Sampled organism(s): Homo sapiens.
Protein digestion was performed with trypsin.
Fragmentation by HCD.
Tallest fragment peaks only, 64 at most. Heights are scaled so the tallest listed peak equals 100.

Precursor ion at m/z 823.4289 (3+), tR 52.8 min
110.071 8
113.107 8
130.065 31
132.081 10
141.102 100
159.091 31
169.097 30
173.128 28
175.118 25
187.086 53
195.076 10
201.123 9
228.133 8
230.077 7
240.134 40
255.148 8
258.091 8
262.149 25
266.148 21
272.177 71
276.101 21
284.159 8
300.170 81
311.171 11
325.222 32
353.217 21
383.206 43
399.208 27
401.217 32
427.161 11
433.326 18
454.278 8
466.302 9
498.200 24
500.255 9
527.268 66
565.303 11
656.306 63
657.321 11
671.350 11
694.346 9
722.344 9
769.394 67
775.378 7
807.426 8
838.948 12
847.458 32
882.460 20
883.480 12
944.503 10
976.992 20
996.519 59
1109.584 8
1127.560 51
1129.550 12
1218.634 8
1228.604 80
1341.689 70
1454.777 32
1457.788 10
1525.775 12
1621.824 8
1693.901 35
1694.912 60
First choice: LWTVQM[+15.9949]PAAILTMNLLEQHSR
ID confidence: 99%
Competing matches: none in contention
Modified residues: oxidation on M6
Elemental formula: C109H178N30O31S2
Calculated mass: 2467.2716 Da
Intensity explained: 74%
Bonds covered: 14 of 20
From protein: BBSome complex member BBS1 (BBS1, Q8NFJ9)
Species: Homo sapiens
Precursor neutral mass: 2467.265 Da
Interpreted peaks:
110.071 8 imm. H
113.107 8 ?
130.065 31 ?
132.081 10 ?
141.102 100 internal PA-CO
159.091 31 imm. W
169.097 30 internal PA
173.128 28 internal TV-CO
175.118 25 y(1)
187.086 53 ?
195.076 10 ?
201.123 9 internal TV
228.133 8 internal VQ
230.077 7 ?
240.134 40 internal PAA
255.148 8 ?
258.091 8 ?
262.149 25 y(2)
266.148 21 ?
272.177 71 a(2)
276.101 21 internal QM[+15.9949]
284.159 8 ?
300.170 81 b(2)
311.171 11 ?
325.222 32 ?
353.217 21 internal PAAI
383.206 43 b(3)-H2O
399.208 27 y(3)
401.217 32 b(3)
427.161 11 ?
433.326 18 ?
454.278 8 ?
466.302 9 internal PAAIL
498.200 24 ?
500.255 9 ?
527.268 66 y(4)
565.303 11 ?
656.306 63 y(5)
657.321 11 ?
671.350 11 y(11)++
694.346 9 ?
722.344 9 ?
769.394 67 y(6)
775.378 7 b(6)
807.426 8 ?
838.948 12 y(15)-NH3++
847.458 32 y(15)++
882.460 20 ?
883.480 12 ?
944.503 10 ?
976.992 20 ?
996.519 59 y(8)
1109.584 8 b(10)-H2O
1127.560 51 y(9)
1129.550 12 ?
1218.634 8 ?
1228.604 80 y(10)
1341.689 70 y(11)
1454.777 32 y(12)
1457.788 10 ?
1525.775 12 ?
1621.824 8 ?
1693.901 35 y(15)
1694.912 60 y(15) isotope